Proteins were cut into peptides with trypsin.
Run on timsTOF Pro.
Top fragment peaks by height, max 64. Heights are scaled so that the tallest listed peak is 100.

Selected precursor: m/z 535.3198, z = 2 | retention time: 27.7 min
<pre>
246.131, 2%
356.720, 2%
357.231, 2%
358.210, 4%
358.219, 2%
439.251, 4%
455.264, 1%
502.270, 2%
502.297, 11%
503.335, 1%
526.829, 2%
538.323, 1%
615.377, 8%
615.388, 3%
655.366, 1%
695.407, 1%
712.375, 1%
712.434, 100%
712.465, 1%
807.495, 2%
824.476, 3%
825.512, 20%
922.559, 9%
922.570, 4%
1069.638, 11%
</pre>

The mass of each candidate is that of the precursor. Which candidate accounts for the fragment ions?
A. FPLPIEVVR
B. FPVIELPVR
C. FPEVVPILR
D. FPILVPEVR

FPLPIEVVR, labeled A. Matching b and y ions: 7 for A, 2 for B, 2 for C and 5 for D.

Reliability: 99%
Matched peaks:
y6 2+	356.72
b3	358.21
int(PIEV)	439.25
b4	455.26
y4	502.30
int(PIEVV)	538.32
y6-NH3	695.41
y6	712.43
y7	825.51
y8	922.57
precursor	1069.64